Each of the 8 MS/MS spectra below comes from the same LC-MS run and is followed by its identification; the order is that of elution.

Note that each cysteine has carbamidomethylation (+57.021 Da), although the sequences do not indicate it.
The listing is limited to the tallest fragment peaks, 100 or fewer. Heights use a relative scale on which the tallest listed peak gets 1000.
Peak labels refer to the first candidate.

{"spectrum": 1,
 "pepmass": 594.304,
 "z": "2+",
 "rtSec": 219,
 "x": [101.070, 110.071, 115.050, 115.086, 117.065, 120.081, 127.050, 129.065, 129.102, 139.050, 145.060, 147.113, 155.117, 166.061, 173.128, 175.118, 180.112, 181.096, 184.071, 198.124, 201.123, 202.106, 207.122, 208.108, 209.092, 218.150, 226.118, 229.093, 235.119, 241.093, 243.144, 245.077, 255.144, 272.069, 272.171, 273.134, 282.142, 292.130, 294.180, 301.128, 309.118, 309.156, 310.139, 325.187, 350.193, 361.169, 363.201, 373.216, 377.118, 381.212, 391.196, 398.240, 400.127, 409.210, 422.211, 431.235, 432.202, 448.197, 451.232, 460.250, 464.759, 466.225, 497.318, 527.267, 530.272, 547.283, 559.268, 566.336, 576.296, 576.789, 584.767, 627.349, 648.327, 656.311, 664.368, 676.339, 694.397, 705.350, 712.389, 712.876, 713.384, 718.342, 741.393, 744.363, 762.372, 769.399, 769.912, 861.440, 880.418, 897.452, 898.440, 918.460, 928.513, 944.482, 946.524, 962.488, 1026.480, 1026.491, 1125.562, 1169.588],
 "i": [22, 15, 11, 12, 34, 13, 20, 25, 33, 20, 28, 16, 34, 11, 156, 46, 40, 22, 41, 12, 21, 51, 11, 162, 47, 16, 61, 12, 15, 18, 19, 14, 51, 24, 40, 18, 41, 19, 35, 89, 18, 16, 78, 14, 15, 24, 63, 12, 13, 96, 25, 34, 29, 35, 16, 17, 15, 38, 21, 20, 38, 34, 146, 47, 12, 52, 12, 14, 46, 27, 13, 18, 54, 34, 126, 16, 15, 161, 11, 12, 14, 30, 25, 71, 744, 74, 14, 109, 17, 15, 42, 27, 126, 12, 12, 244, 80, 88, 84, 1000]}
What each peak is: {"175.12": "y1 +R", "272.17": "y2 +P", "373.22": "y3 +T", "460.25": "y4 +S", "547.28": "y5 +S", "648.33": "y6 +T", "705.35": "y7 +G", "762.37": "y8 +G", "861.44": "y9 +V", "962.49": "y10 +T", "530.27": "y11^2+ +P", "226.12": "b2 +QP", "255.14": "y2-NH3", "744.36": "y8-H2O", "944.48": "y10-H2O", "208.11": "b2-H2O", "209.09": "b2-NH3", "309.16": "b3-H2O", "310.14": "b3-NH3", "409.21": "b4-NH3", "466.23": "b5-NH3", "101.07": "a1", "198.12": "a2"}
Proposed peptides:
1. QPTVGGTSSTPR - 0.99
Calculated mass: 1186.5942 Da
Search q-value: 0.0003
Measured neutral mass: 1186.593 Da

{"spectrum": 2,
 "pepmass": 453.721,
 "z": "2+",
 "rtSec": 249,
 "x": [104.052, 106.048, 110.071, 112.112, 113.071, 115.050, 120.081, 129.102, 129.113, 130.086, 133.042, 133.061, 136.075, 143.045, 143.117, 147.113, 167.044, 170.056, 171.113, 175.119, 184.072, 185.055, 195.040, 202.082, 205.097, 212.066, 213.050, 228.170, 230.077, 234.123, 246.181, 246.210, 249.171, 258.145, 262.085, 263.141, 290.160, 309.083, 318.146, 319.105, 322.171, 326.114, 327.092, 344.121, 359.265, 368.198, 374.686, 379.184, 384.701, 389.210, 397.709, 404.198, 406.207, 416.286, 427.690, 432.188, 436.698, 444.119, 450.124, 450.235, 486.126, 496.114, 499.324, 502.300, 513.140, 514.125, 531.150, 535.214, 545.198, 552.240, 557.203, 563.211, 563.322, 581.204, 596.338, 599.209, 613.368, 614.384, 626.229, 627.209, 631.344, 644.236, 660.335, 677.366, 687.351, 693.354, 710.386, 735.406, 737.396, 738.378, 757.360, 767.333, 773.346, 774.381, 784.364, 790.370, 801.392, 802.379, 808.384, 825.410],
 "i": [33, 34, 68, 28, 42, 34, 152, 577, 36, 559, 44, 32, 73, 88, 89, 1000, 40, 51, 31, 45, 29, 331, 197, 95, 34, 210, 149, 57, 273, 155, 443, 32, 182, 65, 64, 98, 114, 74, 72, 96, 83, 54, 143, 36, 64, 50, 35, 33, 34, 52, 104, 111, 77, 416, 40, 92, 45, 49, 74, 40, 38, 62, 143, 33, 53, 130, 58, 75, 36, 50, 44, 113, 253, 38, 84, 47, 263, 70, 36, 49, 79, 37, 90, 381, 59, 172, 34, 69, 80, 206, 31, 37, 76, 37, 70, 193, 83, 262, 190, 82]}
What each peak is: {"147.11": "y1 +K", "246.18": "y2 +V", "359.27": "y3 +L", "416.29": "y4 +G", "563.32": "y5 +M[+15.9949]", "677.37": "y6 +N", "230.08": "b2 +DN", "344.12": "b3 +N", "129.10": "y1-H2O", "130.09": "y1-NH3", "228.17": "y2-H2O", "499.32": "y5-CH4SO", "613.37": "y6-CH4SO", "660.34": "y6-NH3", "774.38": "y7-NH3", "212.07": "b2-H2O", "213.05": "b2-NH3", "327.09": "b3-NH3", "531.15": "b5-NH3", "644.24": "b6-NH3", "202.08": "a2", "318.15": "int(M[+15.9949]GL)", "319.11": "int(NM[+15.9949]G)", "432.19": "int(NM[+15.9949]GL)", "104.05": "M immonium"}
Proposed peptides:
1. DNNM[+15.9949]GLVK - 0.99
Calculated mass: 905.4277 Da
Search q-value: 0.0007
Measured neutral mass: 905.427 Da

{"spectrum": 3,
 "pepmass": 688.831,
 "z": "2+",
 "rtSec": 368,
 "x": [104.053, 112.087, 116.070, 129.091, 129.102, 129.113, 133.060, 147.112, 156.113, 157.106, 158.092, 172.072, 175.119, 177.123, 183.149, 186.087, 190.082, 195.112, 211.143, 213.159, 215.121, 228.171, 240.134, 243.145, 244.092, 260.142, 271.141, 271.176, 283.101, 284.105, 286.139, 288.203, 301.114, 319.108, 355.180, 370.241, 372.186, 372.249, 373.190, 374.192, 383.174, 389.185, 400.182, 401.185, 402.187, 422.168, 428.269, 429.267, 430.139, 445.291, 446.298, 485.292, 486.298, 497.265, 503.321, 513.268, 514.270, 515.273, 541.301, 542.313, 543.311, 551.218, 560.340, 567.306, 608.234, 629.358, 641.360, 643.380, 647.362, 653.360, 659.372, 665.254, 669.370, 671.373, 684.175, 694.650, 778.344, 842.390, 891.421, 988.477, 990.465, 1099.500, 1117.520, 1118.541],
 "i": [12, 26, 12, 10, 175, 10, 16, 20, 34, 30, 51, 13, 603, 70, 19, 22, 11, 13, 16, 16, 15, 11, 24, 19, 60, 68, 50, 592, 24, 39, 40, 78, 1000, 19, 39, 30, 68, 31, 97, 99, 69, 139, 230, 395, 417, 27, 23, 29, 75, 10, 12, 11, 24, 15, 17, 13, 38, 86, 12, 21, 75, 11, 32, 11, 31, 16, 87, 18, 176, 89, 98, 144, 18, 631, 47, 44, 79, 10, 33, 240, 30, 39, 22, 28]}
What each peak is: {"147.11": "y1 +K", "422.17": "y3 +CD", "551.22": "y4 +E", "608.23": "y5 +G", "665.25": "y6 +G", "778.34": "y7 +L", "891.42": "y8 +L", "988.48": "y9 +P", "1117.52": "y10 +E", "260.14": "b2 +MK", "389.19": "b3 +E", "129.10": "y1-H2O", "1099.50": "y10-H2O", "104.05": "M immonium"}
Proposed peptides:
1. MKEPLLGGECDK - 0.90
Calculated mass: 1375.6476 Da
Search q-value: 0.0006
Measured neutral mass: 1375.647 Da

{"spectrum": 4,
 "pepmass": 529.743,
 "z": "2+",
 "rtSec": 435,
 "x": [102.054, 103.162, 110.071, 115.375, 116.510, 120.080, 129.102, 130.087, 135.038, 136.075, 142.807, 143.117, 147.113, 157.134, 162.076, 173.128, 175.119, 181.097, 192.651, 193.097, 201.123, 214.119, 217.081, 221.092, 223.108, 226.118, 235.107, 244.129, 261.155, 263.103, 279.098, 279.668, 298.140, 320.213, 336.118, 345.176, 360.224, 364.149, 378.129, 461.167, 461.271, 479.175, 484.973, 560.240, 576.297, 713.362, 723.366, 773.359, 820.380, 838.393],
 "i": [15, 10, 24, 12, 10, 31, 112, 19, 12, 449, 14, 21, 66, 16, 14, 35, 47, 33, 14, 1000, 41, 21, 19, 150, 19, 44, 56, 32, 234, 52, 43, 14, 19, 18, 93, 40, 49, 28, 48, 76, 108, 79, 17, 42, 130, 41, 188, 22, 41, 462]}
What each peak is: {"147.11": "y1 +K", "261.16": "y2 +N", "360.22": "y3 +V", "461.27": "y4 +T", "576.30": "y5 +D", "723.37": "y6 +F", "838.39": "y7 +D", "221.09": "b2 +GY", "336.12": "b3 +D", "129.10": "y1-H2O", "130.09": "y1-NH3", "244.13": "y2-NH3", "820.38": "y7-H2O", "193.10": "a2", "173.13": "int(TV-CO)", "201.12": "int(TV)", "214.12": "int(VN)", "217.08": "int(DT)", "235.11": "int(DF-CO)", "263.10": "int(DF)", "279.10": "int(YD)", "364.15": "int(FDT)", "378.13": "int(DFD)", "479.18": "int(DFDT)", "120.08": "F immonium", "136.08": "Y immonium"}
Proposed peptides:
1. GYDFDTVNK - 0.99
Calculated mass: 1057.4716 Da
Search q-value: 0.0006
Measured neutral mass: 1057.471 Da

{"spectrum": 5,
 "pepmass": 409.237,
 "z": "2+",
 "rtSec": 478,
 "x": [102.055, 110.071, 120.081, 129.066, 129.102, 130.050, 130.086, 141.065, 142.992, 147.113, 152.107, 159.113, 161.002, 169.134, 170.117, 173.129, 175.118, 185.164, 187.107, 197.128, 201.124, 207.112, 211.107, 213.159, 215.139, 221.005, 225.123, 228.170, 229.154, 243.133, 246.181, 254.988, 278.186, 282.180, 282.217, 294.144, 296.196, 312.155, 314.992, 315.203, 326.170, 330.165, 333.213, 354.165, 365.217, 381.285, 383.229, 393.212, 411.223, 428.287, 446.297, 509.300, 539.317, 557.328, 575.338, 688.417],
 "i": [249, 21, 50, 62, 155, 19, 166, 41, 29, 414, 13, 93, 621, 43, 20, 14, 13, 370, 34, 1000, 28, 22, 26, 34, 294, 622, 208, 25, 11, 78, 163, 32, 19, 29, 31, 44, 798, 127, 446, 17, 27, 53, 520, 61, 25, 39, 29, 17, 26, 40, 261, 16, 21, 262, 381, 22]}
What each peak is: {"147.11": "y1 +K", "246.18": "y2 +V", "333.21": "y3 +S", "446.30": "y4 +L", "575.34": "y5 +E", "688.42": "y6 +L", "243.13": "b2 +EL", "129.10": "y1-H2O", "130.09": "y1-NH3", "228.17": "y2-H2O", "229.15": "y2-NH3", "315.20": "y3-H2O", "428.29": "y4-H2O", "557.33": "y5-H2O", "225.12": "b2-H2O", "354.17": "b3-H2O", "102.06": "a1", "215.14": "a2", "312.16": "int(ELS-H2O)", "330.17": "int(ELS)"}
Proposed peptides:
1. ELELSVK - 0.99
Calculated mass: 816.4593 Da
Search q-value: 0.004
Measured neutral mass: 816.459 Da

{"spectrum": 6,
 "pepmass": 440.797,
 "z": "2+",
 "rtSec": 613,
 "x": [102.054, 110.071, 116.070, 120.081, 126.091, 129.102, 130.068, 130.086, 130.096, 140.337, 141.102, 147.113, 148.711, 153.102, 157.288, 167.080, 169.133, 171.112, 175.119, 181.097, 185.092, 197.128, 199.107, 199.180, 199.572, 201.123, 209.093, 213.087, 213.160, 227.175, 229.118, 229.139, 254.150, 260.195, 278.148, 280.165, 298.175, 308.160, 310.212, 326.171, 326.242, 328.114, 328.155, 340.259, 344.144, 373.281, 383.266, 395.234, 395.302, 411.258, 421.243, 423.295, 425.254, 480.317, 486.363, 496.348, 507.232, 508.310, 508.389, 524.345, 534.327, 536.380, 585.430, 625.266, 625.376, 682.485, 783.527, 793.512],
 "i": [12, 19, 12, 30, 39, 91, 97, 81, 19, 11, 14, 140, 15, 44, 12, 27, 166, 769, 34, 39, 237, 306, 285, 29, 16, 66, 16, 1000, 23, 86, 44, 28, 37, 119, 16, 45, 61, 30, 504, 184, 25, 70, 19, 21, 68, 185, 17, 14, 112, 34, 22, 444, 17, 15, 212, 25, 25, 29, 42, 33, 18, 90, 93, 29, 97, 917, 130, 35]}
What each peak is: {"147.11": "y1 +K", "260.20": "y2 +L", "373.28": "y3 +I", "486.36": "y4 +L", "585.43": "y5 +V", "682.49": "y6 +P", "199.11": "b2 +TP", "508.31": "b5 +PVL", "129.10": "y1-H2O", "130.09": "y1-NH3", "181.10": "b2-H2O", "278.15": "b3-H2O", "171.11": "a2", "480.32": "a5", "310.21": "int(PVL)", "326.24": "int(VLI)", "340.26": "int(LIL)", "423.30": "int(PVLI)", "536.38": "int(PVLIL)"}
Proposed peptides:
1. TPPVLILK - 0.99
Calculated mass: 879.5793 Da
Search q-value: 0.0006
Measured neutral mass: 879.579 Da

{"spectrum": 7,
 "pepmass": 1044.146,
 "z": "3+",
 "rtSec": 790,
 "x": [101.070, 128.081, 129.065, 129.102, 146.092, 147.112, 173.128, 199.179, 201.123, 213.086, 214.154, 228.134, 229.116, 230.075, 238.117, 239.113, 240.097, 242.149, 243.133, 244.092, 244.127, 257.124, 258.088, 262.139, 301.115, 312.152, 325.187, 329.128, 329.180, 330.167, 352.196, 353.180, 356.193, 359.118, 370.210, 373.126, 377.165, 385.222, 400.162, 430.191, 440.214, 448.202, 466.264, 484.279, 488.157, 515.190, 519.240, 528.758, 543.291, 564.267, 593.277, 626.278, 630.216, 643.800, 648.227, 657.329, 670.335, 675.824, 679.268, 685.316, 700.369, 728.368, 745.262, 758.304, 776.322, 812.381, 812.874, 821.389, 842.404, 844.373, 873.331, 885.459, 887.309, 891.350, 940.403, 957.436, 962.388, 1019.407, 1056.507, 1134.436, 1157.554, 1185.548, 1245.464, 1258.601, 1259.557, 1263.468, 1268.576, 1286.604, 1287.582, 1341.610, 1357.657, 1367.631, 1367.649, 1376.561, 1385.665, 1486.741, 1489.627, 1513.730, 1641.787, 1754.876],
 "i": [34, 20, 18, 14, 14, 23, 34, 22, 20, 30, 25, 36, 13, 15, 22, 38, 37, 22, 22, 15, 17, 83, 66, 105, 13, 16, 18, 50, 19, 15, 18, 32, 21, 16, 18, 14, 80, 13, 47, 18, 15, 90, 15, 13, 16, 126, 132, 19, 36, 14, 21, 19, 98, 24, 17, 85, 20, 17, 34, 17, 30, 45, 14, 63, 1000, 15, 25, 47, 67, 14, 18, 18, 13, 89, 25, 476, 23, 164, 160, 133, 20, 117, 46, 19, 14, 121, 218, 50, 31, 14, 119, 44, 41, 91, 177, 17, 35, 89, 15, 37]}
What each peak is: {"147.11": "y1 +K", "262.14": "y2 +D", "377.17": "y3 +D", "448.20": "y4 +A", "519.24": "y5 +A", "679.27": "y6 +C", "776.32": "y7 +P", "891.35": "y8 +D", "962.39": "y9 +A", "1019.41": "y10 +G", "1134.44": "y11 +D", "1263.47": "y12 +E", "1376.56": "y13 +L", "1489.63": "y14 +L", "385.22": "b3 +LRD", "543.29": "b5 +SA", "657.33": "b6 +N", "728.37": "b7 +A", "842.40": "b8 +N", "957.44": "b9 +D", "1056.51": "b10 +V", "528.76": "b10^2+", "1185.55": "b11 +E", "593.28": "b11^2+", "1286.60": "b12 +T", "643.80": "b12^2+", "1385.67": "b13 +V", "1513.73": "b14 +Q", "1641.79": "b15 +Q", "821.39": "b15^2+", "1754.88": "b16 +L", "129.10": "y1-H2O", "244.13": "y2-H2O", "430.19": "y4-H2O", "758.30": "y7-H2O", "873.33": "y8-H2O", "1245.46": "y12-H2O", "940.40": "b9-NH3", "1268.58": "b12-H2O", "1367.65": "b13-H2O", "812.38": "b15-H2O^2+", "812.87": "b15-NH3^2+", "700.37": "a7", "1157.55": "a11", "1258.60": "a12", "129.07": "int(GA)", "173.13": "int(TV-CO)", "201.12": "int(TV)", "213.09": "int(DP)", "214.15": "int(QL-CO)", "228.13": "int(VQ)", "229.12": "int(VE)", "230.08": "int(ND)", "242.15": "int(QL)", "243.13": "int(LE)", "244.09": "int(DGA)", "257.12": "int(QQ)", "258.09": "int(PC)", "301.12": "int(AND)", "329.13": "int(PCA)", "329.18": "int(TVQ)", "330.17": "int(VET)", "356.19": "int(VQQ)", "359.12": "int(DGAD)", "370.21": "int(QQL)", "400.16": "int(PCAA)", "484.28": "int(QLLE)", "515.19": "int(PCAAD)", "630.22": "int(PCAADD)", "101.07": "Q immonium"}
Proposed peptides:
1. LRDSANANDVETVQQLLEDGADPCAADDK - 0.99
Calculated mass: 3129.4157 Da
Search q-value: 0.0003
Measured neutral mass: 3129.416 Da

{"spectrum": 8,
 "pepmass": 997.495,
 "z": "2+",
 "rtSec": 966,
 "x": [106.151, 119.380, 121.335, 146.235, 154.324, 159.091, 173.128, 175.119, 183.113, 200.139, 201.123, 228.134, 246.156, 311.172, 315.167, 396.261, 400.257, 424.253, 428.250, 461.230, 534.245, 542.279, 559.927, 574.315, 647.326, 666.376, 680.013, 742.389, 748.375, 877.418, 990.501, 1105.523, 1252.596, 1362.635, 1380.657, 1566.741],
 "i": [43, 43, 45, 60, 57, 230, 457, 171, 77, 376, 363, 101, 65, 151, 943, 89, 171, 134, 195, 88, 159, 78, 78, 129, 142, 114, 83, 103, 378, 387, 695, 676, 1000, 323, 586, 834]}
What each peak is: {"175.12": "y1 +R", "246.16": "y2 +A", "534.25": "y4 +CQ", "647.33": "y5 +L", "748.38": "y6 +T", "877.42": "y7 +E", "990.50": "y8 +L", "1105.52": "y9 +D", "1252.60": "y10 +F", "1380.66": "y11 +Q", "1566.74": "y12 +W", "201.12": "b2 +TV", "315.17": "b3 +N", "428.25": "b4 +I", "742.39": "b6 +WQ", "1362.64": "y11-H2O", "183.11": "b2-H2O", "173.13": "a2", "400.26": "a4", "200.14": "int(NI-CO)", "228.13": "int(NI)", "159.09": "W immonium"}
Proposed peptides:
1. TVNIWQFDLETLCQAR - 0.99
Calculated mass: 1992.9727 Da
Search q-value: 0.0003
Measured neutral mass: 1992.975 Da

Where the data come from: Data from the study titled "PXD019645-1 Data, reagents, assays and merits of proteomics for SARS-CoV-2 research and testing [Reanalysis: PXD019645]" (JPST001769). The peptides result from digestion with trypsin. Measurements were performed with Orbitrap Fusion Lumos as the instrument.